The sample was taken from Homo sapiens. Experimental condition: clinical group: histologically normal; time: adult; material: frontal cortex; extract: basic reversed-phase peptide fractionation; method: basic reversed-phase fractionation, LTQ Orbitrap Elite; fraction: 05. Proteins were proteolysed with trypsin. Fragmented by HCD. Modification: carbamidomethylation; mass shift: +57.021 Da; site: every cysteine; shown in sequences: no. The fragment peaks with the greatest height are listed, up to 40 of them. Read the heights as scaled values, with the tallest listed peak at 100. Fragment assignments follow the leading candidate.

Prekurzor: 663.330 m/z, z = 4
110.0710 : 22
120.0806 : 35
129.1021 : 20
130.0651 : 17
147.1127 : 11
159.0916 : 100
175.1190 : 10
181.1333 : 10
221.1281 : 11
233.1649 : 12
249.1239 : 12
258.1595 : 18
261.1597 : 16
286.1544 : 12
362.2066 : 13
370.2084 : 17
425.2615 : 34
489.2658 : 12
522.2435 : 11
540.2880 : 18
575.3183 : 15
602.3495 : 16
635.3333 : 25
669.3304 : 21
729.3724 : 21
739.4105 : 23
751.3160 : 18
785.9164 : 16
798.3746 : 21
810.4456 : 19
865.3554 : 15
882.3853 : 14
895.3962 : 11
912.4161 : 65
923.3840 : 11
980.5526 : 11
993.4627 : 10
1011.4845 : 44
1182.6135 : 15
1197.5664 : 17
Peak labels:
  175.1190 y(1) +R
  425.2615 y(3) +HL
  540.2880 y(4) +D
  669.3304 y(5) +E
  798.3746 y(6) +E
  912.4161 y(7) +N
  1011.4845 y(8) +V
  1197.5664 y(9) +W
  895.3962 y(7)-NH3
  233.1649 int FL-CO
  258.1595 int VW-CO
  261.1597 int FL
  286.1544 int VW
  110.0710 H immonium
  120.0806 F immonium
  159.0916 W immonium
Best hit: (ac)-GIWHNDNKSFLVWVNEEDHLR - 0.90
Modified residues: acetylation on the N-terminus
Explained intensity: 56%
Backbone bonds with an ion: 8 of 20
From protein: Creatine kinase M-type (CKM, P06732)
Residues: 216-236
Organism: Homo sapiens
Order not shown by the fragments: G1-V12, H19-L20